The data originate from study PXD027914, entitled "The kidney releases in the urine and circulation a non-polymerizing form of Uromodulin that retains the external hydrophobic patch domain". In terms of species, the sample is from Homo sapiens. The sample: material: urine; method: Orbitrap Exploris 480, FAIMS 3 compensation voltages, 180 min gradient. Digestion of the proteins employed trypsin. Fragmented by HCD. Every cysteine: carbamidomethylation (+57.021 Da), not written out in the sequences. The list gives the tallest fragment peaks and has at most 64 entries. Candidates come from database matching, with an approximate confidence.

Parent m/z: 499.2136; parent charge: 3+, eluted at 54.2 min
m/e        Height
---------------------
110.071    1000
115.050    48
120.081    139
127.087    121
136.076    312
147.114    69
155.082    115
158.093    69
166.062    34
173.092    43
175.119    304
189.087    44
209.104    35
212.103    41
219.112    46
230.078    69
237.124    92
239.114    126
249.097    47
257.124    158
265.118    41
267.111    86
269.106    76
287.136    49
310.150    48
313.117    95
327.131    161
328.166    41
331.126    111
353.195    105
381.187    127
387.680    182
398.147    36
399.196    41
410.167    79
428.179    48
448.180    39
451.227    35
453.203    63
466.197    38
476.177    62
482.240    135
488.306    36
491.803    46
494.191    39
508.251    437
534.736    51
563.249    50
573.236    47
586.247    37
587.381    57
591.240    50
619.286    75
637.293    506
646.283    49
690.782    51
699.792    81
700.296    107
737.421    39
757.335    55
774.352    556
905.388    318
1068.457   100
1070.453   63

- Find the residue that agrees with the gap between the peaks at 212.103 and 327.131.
  The difference is 115.028, which corresponds to aspartate (D), residue mass 115.027.

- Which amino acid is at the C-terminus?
  R = arginine.

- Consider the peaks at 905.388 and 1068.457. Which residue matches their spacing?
  Taking the difference yields 163.069, in agreement with tyrosine (Y), residue mass 163.063.

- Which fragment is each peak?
  y1	175.119
y3	451.227
y4	508.251
y5	637.293
y6	774.352
y6(2+)	387.680
y7	905.388
y7(2+)	453.203
y8	1068.457
y8(2+)	534.736
y12(2+)	699.792
b2	155.082
b3	212.103
b4	327.131
b5	428.179
b6	591.240
y1-NH3	158.093
y2-NH3	287.136
y5-H2O	619.286
y5-H2O(2+)	310.150
y6-NH3	757.335
y12-H2O(2+)	690.782
b5-H2O	410.167
b6-H2O	573.236
a2	127.087
a6	563.249
GG internal	115.050
GGD internal	230.078
TY-CO internal	237.124
HE-CO internal	239.114
HE-H2O internal	249.097
TY internal	265.118
HE internal	267.111
MH internal	269.106
GGDT internal	331.126
MHE internal	398.147
H immonium	110.071
F immonium	120.081
Y immonium	136.076
y12(2+) isotope	700.296

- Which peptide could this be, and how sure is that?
  PGGDTYMHEGFER (very strong, 99%)

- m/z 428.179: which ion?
  m/z 428.179 is b5: the first 5 residues (PGGDT), charge 1+.